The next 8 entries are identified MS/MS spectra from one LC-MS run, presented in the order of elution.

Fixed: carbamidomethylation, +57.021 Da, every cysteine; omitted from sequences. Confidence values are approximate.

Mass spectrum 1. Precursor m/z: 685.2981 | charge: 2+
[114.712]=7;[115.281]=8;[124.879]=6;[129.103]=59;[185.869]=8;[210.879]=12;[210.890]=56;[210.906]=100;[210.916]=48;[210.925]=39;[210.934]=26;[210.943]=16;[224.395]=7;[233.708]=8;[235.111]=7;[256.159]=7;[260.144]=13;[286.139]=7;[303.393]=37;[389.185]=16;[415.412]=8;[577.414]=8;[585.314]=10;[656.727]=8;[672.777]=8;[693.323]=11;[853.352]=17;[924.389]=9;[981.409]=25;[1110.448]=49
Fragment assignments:
| m/z | ion |
|---|---|
| 693.323 | y6 |
| 853.352 | y7 |
| 924.389 | y8 |
| 981.409 | y9 |
| 1110.448 | y10 |
| 260.144 | b2 |
| 389.185 | b3 |
Putative peptide: MKEGACSEQSSR
Confidence in the match: very likely

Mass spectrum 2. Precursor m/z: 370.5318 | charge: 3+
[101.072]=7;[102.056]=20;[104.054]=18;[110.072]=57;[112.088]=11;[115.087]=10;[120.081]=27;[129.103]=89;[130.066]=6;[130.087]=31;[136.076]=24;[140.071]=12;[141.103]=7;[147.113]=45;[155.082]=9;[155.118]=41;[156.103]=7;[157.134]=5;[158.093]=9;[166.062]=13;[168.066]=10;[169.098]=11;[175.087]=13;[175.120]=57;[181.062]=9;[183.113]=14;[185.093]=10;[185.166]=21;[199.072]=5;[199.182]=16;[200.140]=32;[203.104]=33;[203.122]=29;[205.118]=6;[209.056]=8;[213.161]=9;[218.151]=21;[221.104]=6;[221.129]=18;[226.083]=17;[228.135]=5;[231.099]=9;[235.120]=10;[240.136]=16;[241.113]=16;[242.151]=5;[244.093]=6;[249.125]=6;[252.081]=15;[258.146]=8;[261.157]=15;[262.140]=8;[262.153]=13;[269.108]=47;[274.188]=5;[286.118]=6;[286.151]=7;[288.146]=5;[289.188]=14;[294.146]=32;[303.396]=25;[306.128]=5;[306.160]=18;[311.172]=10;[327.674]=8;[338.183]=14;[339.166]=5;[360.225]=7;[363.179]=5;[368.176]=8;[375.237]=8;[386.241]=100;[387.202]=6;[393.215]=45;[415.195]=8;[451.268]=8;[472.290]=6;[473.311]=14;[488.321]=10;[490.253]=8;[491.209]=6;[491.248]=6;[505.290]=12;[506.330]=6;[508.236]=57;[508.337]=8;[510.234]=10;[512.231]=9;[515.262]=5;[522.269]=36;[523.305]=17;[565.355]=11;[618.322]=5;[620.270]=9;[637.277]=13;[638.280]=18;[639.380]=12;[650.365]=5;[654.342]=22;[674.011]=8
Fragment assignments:
| m/z | ion |
|---|---|
| 147.113 | y1 |
| 218.151 | y2 |
| 289.188 | y3 |
| 386.241 | y4 |
| 523.305 | y5 |
| 262.153 | y5^2 |
| 654.342 | y6 |
| 327.674 | y6^2 |
| 244.093 | b2 |
| 129.103 | y1-H2O |
| 130.087 | y1-NH3 |
| 200.140 | y2-H2O |
| 226.083 | b2-H2O |
| 339.166 | b3-H2O |
| 102.056 | a1 |
| 240.136 | int(PAA) |
| 368.176 | int(VMH) |
| 104.054 | imm. M |
| 110.072 | imm. H |
Putative peptide: ENLVMHPAAK
Confidence in the match: near certain

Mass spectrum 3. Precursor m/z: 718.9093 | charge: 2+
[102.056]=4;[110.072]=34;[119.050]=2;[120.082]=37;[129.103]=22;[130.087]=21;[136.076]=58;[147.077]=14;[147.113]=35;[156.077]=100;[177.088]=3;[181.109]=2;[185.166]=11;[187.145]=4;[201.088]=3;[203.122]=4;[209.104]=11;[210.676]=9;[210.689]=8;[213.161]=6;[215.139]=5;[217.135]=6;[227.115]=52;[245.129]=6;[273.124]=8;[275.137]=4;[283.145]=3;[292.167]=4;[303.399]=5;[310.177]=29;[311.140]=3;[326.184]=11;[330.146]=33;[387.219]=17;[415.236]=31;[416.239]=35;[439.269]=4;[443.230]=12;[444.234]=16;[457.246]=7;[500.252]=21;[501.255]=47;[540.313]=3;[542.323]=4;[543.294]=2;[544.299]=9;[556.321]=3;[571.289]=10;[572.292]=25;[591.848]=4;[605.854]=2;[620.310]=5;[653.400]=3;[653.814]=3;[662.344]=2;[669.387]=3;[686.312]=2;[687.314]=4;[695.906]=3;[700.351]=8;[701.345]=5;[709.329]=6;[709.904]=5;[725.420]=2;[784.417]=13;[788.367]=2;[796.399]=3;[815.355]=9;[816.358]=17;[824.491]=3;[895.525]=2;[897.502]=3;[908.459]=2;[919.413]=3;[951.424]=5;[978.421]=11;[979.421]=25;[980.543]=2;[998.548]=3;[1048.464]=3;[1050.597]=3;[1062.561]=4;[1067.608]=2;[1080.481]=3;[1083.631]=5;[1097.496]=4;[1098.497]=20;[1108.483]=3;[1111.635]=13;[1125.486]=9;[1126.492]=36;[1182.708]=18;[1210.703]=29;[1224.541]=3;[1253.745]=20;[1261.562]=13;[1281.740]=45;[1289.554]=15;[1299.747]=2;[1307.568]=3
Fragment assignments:
| m/z | ion |
|---|---|
| 156.077 | y1 |
| 227.115 | y2 |
| 326.184 | y3 |
| 439.269 | y4 |
| 540.313 | y5 |
| 653.400 | y6 |
| 1050.597 | y10 |
| 387.219 | b3 |
| 669.387 | b6 |
| 784.417 | b7 |
| 897.502 | b8 |
| 998.548 | b9 |
| 1111.635 | b10 |
| 556.321 | b10^2 |
| 1210.703 | b11 |
| 605.854 | b11^2 |
| 1281.740 | b12 |
| 209.104 | y2-H2O |
| 980.543 | b9-H2O |
| 203.122 | a2 |
| 1182.708 | a11 |
| 1253.745 | a12 |
| 709.904 | precursor-H2O^2 |
| 110.072 | imm. H |
Putative peptide: VMRPGKDITLVAH
Confidence in the match: near certain

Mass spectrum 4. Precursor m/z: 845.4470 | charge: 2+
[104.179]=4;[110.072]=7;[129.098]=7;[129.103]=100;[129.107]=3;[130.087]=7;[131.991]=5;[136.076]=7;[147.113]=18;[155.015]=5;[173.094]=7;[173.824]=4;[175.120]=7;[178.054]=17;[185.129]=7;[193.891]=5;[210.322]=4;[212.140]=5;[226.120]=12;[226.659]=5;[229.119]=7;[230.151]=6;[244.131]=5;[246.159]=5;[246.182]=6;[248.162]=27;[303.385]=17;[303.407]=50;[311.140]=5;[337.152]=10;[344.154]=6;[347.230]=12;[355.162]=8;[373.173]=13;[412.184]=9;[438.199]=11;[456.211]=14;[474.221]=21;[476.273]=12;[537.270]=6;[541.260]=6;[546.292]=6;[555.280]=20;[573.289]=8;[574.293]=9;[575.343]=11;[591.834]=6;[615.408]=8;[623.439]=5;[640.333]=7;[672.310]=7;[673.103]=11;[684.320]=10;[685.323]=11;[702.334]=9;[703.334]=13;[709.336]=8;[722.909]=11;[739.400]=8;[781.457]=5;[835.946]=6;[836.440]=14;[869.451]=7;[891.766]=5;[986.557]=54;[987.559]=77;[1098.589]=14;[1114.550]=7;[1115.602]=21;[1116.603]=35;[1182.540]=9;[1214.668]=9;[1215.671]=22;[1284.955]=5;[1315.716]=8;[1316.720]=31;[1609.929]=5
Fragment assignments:
| m/z | ion |
|---|---|
| 147.113 | y1 |
| 248.162 | y2 |
| 347.230 | y3 |
| 476.273 | y4 |
| 575.343 | y5 |
| 986.557 | y9 |
| 1115.602 | y10 |
| 1214.668 | y11 |
| 1315.716 | y12 |
| 373.173 | b3 |
| 474.221 | b4 |
| 573.289 | b5 |
| 702.334 | b6 |
| 129.103 | y1-H2O |
| 130.087 | y1-NH3 |
| 230.151 | y2-H2O |
| 355.162 | b3-H2O |
| 456.211 | b4-H2O |
| 555.280 | b5-H2O |
| 684.320 | b6-H2O |
| 640.333 | int(PNTVVE) |
| 574.293 | b5 iso1 |
| 685.323 | b6-H2O iso1 |
| 703.334 | b6 iso1 |
| 987.559 | y9 iso1 |
| 1116.603 | y10 iso1 |
| 1215.671 | y11 iso1 |
| 1316.720 | y12 iso1 |
Putative peptide: EDKTVEPNTVVEVTK at M+2
Confidence in the match: near certain

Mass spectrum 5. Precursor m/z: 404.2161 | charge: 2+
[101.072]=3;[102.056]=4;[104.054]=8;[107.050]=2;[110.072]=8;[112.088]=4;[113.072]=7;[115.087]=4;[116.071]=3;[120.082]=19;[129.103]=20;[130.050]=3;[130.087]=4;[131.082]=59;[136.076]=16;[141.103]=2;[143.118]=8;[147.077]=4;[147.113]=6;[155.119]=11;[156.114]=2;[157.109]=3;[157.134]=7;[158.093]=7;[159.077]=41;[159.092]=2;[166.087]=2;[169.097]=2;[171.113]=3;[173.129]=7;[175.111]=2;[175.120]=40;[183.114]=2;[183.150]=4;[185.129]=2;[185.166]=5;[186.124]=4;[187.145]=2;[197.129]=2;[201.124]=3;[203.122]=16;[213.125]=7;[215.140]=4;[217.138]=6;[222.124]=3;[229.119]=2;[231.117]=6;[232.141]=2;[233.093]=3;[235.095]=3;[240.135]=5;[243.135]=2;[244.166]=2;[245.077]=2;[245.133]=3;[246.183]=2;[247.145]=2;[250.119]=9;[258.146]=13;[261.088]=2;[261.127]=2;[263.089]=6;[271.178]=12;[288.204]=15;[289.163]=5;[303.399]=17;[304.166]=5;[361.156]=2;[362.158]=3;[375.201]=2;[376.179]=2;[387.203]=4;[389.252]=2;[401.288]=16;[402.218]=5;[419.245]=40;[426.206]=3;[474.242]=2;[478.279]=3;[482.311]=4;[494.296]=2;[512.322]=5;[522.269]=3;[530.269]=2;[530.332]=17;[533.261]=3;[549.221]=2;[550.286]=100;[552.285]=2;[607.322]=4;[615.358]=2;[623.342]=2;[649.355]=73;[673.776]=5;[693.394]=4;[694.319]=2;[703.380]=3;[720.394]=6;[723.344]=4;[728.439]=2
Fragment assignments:
| m/z | ion |
|---|---|
| 175.120 | y1 |
| 288.204 | y2 |
| 419.245 | y3 |
| 550.286 | y4 |
| 649.355 | y5 |
| 720.394 | y6 |
| 159.077 | b2 |
| 258.146 | b3 |
| 157.109 | y1-H2O |
| 158.093 | y1-NH3 |
| 271.178 | y2-NH3 |
| 402.218 | y3-NH3 |
| 533.261 | y4-NH3 |
| 240.135 | b3-H2O |
| 131.082 | a2 |
| 143.118 | int(AV-CO) |
| 171.113 | int(AV) |
| 203.122 | int(VM-CO) |
| 217.138 | int(ML-CO) |
| 231.117 | int(VM) |
| 235.095 | int(MM-CO) |
| 245.133 | int(ML) |
| 263.089 | int(MM) |
| 362.158 | int(VMM) |
| 104.054 | imm. M |
| 112.088 | imm. R-NH3 |
Putative peptide: SAVMMLR
Confidence in the match: near certain

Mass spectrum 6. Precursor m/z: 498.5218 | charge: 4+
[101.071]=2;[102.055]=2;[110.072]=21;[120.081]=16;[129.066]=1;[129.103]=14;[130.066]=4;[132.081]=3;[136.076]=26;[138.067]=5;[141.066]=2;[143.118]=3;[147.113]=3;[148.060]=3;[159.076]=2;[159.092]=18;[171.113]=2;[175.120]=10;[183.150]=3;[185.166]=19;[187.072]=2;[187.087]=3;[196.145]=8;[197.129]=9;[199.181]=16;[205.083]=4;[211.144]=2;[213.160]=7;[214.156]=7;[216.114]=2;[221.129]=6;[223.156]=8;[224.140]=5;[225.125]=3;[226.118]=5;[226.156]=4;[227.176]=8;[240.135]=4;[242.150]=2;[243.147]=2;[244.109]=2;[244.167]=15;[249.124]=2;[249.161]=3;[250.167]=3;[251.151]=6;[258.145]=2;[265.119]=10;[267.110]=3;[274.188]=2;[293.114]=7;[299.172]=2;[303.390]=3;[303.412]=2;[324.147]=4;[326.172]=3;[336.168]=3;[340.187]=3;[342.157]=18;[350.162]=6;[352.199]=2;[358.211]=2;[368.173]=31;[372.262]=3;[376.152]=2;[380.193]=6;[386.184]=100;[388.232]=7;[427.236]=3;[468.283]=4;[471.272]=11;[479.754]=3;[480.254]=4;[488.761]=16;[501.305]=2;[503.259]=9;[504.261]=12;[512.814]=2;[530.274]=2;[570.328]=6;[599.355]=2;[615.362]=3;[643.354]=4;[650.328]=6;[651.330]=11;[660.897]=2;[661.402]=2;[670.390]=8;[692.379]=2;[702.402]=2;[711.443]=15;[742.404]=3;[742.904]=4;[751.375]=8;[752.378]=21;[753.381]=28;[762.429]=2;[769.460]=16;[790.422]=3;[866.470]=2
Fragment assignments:
| m/z | ion |
|---|---|
| 147.113 | y1 |
| 244.167 | y2 |
| 372.262 | y3 |
| 501.305 | y4 |
| 711.443 | y6 |
| 512.814 | y9^2 |
| 570.328 | y10^2 |
| 742.404 | y13^2 |
| 213.160 | b2 |
| 129.103 | y1-H2O |
| 226.156 | y2-H2O |
| 242.150 | y4-H2O^2 |
| 358.211 | b3-H2O |
| 185.166 | a2 |
| 102.055 | imm. E |
| 136.076 | imm. Y |
| 159.092 | imm. W |
| 742.904 | y13^2 iso1 |
Putative peptide: VIYETGWDANKPIEKPK at M+3
Confidence in the match: near certain

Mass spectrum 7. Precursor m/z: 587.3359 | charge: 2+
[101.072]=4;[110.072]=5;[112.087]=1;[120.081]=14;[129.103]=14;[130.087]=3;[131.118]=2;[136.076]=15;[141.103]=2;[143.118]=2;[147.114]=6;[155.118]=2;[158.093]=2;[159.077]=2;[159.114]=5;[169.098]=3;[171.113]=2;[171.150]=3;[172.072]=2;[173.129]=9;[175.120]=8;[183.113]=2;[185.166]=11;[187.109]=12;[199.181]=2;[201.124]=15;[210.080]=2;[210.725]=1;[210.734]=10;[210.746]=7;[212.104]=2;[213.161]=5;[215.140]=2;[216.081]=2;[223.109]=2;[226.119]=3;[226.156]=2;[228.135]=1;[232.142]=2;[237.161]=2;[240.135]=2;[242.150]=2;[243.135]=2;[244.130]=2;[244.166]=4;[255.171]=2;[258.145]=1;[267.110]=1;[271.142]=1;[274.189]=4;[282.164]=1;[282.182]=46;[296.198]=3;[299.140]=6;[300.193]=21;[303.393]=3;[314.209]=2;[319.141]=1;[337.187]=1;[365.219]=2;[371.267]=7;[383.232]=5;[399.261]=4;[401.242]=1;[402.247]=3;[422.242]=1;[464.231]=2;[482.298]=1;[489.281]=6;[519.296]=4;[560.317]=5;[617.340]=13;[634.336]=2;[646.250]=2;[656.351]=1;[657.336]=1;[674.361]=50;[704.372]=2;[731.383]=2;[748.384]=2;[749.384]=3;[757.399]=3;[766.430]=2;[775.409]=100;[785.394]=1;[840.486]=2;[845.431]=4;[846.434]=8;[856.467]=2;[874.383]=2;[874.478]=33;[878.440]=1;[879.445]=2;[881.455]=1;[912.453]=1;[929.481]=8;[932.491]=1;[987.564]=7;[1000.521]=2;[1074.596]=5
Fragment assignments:
| m/z | ion |
|---|---|
| 175.120 | y1 |
| 232.142 | y2 |
| 402.247 | y4 |
| 489.281 | y5 |
| 560.317 | y6 |
| 617.340 | y7 |
| 674.361 | y8 |
| 775.409 | y9 |
| 874.478 | y10 |
| 987.564 | y11 |
| 1074.596 | y12 |
| 187.109 | b2 |
| 300.193 | b3 |
| 399.261 | b4 |
| 158.093 | y1-NH3 |
| 656.351 | y8-H2O |
| 657.336 | y8-NH3 |
| 757.399 | y9-H2O |
| 856.467 | y10-H2O |
| 169.098 | b2-H2O |
| 282.182 | b3-H2O |
| 482.298 | b5-H2O |
| 159.114 | a2 |
| 371.267 | a4 |
| 143.118 | int(GL-CO) |
| 159.077 | int(TG) |
| 171.113 | int(GL) |
| 173.129 | int(SL-CO) |
| 183.113 | int(SL-H2O) |
| 185.166 | int(LV-CO) |
| 201.124 | int(SL) |
| 213.161 | int(LV) |
| 228.135 | int(GLG) |
| 240.135 | int(VTG-H2O) |
| 258.145 | int(VTG) |
| 296.198 | int(LVT-H2O) |
| 314.209 | int(LVT) |
| 401.242 | int(SLVT) |
| 112.087 | imm. R-NH3 |
Putative peptide: VSLVTGGASGLGR
Confidence in the match: near certain

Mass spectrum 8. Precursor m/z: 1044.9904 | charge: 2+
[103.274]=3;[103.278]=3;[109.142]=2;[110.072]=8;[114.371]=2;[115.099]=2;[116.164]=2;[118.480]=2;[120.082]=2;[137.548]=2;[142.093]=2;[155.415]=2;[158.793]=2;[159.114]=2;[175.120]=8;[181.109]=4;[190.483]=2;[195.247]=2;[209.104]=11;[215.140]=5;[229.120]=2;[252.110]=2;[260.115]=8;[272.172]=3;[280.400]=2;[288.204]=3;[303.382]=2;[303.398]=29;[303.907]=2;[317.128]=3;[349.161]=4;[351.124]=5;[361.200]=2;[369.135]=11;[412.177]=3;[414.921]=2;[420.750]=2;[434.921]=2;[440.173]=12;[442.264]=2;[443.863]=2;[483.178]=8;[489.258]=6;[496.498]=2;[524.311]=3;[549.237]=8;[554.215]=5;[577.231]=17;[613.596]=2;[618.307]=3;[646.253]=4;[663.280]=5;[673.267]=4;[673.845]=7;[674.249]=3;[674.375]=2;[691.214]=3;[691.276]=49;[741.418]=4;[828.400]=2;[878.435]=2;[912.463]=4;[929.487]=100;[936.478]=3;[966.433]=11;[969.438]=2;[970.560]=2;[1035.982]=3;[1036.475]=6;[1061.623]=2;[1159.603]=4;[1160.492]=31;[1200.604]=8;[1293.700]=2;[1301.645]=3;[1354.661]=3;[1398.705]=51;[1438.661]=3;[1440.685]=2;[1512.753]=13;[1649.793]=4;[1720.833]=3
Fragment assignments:
| m/z | ion |
|---|---|
| 175.120 | y1 |
| 361.200 | y2 |
| 489.258 | y3 |
| 618.307 | y4 |
| 929.487 | y7 |
| 1200.604 | y10 |
| 1301.645 | y11 |
| 1398.705 | y12 |
| 1512.753 | y13 |
| 1649.793 | y14 |
| 1720.833 | y15 |
| 209.104 | b2 |
| 369.135 | b3 |
| 440.173 | b4 |
| 577.231 | b5 |
| 691.276 | b6 |
| 1160.492 | b11 |
| 912.463 | y7-NH3 |
| 351.124 | b3-H2O |
| 673.267 | b6-H2O |
| 674.249 | b6-NH3 |
| 181.109 | a2 |
| 412.177 | a4 |
| 549.237 | a5 |
| 663.280 | a6 |
| 1035.982 | precursor-H2O^2 |
| 1036.475 | precursor-NH3^2 |
| 215.140 | int(TL) |
| 252.110 | int(HN) |
| 349.161 | int(HNP) |
| 483.178 | int(CAHN) |
| 110.072 | imm. H |
Putative peptide: HACAHNPTGVDPTLEQWR
Confidence in the match: near certain

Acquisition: organism=Drosophila melanogaster. Enzymatic digestion was performed using trypsin. Precursors were fragmented using HCD.